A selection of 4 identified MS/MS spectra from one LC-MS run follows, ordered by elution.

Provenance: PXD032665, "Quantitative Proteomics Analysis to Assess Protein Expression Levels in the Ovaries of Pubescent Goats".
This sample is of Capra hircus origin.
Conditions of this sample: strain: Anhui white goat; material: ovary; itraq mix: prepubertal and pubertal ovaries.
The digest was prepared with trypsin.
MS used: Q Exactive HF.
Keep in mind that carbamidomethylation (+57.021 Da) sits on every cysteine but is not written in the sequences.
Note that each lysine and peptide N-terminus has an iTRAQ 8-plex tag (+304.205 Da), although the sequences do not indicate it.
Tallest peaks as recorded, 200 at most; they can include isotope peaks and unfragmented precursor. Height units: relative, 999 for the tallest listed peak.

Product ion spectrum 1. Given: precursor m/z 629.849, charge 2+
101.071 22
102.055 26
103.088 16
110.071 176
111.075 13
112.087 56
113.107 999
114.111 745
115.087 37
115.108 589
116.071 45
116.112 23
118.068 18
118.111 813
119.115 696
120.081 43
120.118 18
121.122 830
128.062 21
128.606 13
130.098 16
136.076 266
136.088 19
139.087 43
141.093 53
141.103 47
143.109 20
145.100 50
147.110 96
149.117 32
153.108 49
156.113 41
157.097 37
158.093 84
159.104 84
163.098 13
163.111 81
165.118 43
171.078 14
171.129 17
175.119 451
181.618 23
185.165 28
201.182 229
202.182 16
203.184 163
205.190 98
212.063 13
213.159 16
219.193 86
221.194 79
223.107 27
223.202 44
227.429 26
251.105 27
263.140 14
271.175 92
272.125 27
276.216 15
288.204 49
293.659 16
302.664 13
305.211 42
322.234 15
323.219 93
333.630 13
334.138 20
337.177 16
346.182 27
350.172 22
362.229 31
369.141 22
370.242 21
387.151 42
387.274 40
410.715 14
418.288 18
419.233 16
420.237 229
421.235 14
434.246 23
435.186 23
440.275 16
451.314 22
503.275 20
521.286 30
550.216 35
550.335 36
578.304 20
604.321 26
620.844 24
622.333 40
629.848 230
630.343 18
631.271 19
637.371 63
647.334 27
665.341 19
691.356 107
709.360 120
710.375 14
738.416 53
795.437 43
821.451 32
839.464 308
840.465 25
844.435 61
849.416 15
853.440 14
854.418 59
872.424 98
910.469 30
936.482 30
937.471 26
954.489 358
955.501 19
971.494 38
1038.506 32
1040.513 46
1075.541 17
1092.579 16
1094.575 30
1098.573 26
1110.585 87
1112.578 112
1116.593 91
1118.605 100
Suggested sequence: DTTSYVLR
How sure: confident
Matched intensity: 66%
Measured neutral mass: 1257.683 Da
Peaks accounted for:
y1	175.12
y2	288.20
y3	387.27
y4	550.34
y5	637.37
y6	738.42
y7	839.46
b1	420.24
b2	521.29
b3	622.33
b4	709.36
b5	872.42
b6	971.49
y1-NH3	158.09
y2-NH3	271.18
y3-NH3	370.24
y7-H2O	821.45
b2-H2O	503.28
b3-H2O	604.32
b4-H2O	691.36
b5-H2O	854.42
a5	844.44
prec-H2O^2	620.84
prec^2	629.85
SYV internal	350.17
R-NH3 immonium	112.09
Y immonium	136.08
intact tag	305.21
tag reporter	113.11
tag reporter	114.11
tag reporter	115.11
tag reporter	116.11
tag reporter	118.11
tag reporter	119.12
tag reporter	120.12
tag reporter	121.12
prec^2 isotope	630.34
y7 isotope	840.47

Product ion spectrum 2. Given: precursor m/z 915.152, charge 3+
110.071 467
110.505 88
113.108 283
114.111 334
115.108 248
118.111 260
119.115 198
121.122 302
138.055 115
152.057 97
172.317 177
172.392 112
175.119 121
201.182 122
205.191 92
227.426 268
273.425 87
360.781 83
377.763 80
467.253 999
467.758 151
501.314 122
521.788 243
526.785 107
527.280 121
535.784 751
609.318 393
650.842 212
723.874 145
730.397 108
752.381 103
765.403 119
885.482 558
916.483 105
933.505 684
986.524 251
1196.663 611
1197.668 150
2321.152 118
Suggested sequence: RGTQADHFTQTPLTPGTEVQVR
How sure: fairly confident
Matched intensity: 78%
Measured neutral mass: 2742.434 Da
Peaks accounted for:
y1	175.12
y4	501.31
y8	885.48
y9	986.52
y11	1196.66
b6	933.51
b6^2	467.25
b7^2	535.78
b8^2	609.32
b10^2	723.87
b7-H2O^2	526.79
b7-NH3^2	527.28
b9-H2O^2	650.84
H immonium	110.07
tag reporter	113.11
tag reporter	114.11
tag reporter	115.11
tag reporter	118.11
tag reporter	119.12
tag reporter	121.12
b6^2 isotope	467.76
y11 isotope	1197.67

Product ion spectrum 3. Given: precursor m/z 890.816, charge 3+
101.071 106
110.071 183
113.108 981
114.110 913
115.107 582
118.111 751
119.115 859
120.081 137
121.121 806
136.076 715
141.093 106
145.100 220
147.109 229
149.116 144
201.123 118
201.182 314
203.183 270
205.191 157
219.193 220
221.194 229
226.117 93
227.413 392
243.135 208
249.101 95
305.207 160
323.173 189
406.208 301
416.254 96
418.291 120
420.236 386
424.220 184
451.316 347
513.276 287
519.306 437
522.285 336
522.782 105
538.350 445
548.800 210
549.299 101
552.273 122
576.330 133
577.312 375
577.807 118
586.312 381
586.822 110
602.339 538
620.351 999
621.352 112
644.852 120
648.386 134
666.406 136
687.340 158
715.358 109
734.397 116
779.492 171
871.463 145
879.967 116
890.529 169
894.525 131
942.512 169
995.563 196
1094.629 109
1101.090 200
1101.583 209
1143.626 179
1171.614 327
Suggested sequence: DVTPPQTAGYIEVTDLQSK
How sure: confident
Matched intensity: 61%
Measured neutral mass: 2669.426 Da
Peaks accounted for:
y1	451.32
y2	538.35
y3	666.41
y4	779.49
y5	894.53
y6	995.56
y7	1094.63
b1	420.24
b2	519.31
b3	620.35
b6	942.51
b9	1171.61
y3-H2O	648.39
b3-H2O	602.34
a9	1143.63
VT internal	201.12
PQ internal	226.12
IE internal	243.14
TPPQ internal	424.22
PPQTAG internal	552.27
Q immonium	101.07
Y immonium	136.08
tag reporter	113.11
tag reporter	114.11
tag reporter	115.11
tag reporter	118.11
tag reporter	119.12
tag reporter	121.12
b3 isotope	621.35

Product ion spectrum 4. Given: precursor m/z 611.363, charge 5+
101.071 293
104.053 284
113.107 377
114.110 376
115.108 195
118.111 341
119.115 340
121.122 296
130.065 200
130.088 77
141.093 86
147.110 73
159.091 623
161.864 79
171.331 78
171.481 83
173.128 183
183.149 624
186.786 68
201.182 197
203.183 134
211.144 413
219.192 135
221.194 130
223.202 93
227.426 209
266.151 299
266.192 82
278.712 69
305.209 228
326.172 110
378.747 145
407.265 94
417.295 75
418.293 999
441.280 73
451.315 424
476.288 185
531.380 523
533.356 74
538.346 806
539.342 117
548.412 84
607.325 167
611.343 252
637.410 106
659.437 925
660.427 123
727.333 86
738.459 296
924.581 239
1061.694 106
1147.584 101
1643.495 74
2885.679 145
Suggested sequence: LLQPPAPIMPLDTNWPLLTVSK
How sure: fairly confident
Matched intensity: 70%
Measured neutral mass: 3051.779 Da
Peaks accounted for:
y1	451.32
y2	538.35
y3	637.41
y4	738.46
y7	1061.69
b1	418.29
b2	531.38
b3	659.44
b6	924.58
PI-CO internal	183.15
PI internal	211.14
PPAPIM internal	607.33
PLDTNW internal	727.33
Q immonium	101.07
M immonium	104.05
W immonium	159.09
intact tag	305.21
tag reporter	113.11
tag reporter	114.11
tag reporter	115.11
tag reporter	118.11
tag reporter	119.12
tag reporter	121.12